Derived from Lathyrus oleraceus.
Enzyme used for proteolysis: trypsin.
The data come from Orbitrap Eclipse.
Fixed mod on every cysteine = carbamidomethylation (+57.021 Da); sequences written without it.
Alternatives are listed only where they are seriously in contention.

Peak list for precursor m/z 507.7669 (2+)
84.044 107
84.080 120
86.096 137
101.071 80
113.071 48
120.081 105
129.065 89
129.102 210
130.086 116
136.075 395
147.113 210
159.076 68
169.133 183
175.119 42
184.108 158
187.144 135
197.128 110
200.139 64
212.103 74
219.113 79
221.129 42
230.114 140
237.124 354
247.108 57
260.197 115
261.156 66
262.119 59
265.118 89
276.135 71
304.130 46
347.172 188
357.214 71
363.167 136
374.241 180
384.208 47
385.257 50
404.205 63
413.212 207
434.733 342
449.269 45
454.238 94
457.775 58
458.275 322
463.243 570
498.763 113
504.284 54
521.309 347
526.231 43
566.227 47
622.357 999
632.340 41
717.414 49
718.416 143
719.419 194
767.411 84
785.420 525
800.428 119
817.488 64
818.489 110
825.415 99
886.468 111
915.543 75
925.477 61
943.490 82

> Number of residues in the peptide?
It has 9 residues.

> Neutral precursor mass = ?
Computed: 1013.519 Da. Method: (m/z − 1.00728) × 2.

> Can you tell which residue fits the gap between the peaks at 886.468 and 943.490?
Subtraction gives 57.022, which matches the residue mass of glycine (G) (57.021).

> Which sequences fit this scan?
1) AGTYTFNLK	very high

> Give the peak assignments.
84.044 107 n/a
84.080 120 Imm-K-17
86.096 137 Imm-L/I
101.071 80 a2
113.071 48 n/a
120.081 105 Imm-F
129.065 89 b2
129.102 210 y1-18
130.086 116 y1-17
136.075 395 Imm-Y
147.113 210 y1
159.076 68 internal GT
169.133 183 n/a
175.119 42 n/a
184.108 158 n/a
187.144 135 n/a
197.128 110 n/a
200.139 64 n/a
212.103 74 b3-18
219.113 79 n/a
221.129 42 n/a
230.114 140 b3
237.124 354 internal TY-28
247.108 57 internal TY-18
260.197 115 y2
261.156 66 y4^2
262.119 59 internal FN
265.118 89 internal TY
276.135 71 n/a
304.130 46 n/a
347.172 188 n/a
357.214 71 y3-17
363.167 136 internal TFN
374.241 180 y3
384.208 47 y6-18^2
385.257 50 n/a
404.205 63 n/a
413.212 207 n/a
434.733 342 y7-18^2
449.269 45 n/a
454.238 94 n/a
457.775 58 n/a
458.275 322 n/a
463.243 570 y8-18^2
498.763 113 p-18^2
504.284 54 y4-17
521.309 347 y4
526.231 43 internal YTFN
566.227 47 n/a
622.357 999 y5
632.340 41 n/a
717.414 49 n/a
718.416 143 n/a
719.419 194 n/a
767.411 84 y6-18
785.420 525 y6
800.428 119 n/a
817.488 64 n/a
818.489 110 n/a
825.415 99 n/a
886.468 111 y7
915.543 75 n/a
925.477 61 y8-18
943.490 82 y8

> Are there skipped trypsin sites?
The peptide contains none.

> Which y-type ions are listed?
y1, y2, y3, y4, y5, y6, y7 and y8.

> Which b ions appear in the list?
b2 and b3.

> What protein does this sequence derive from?
DNA-directed RNA polymerase subunit beta'' (rpoC2, P12227, Pisum sativum), residues 221 to 229 (shared; other genes: 1).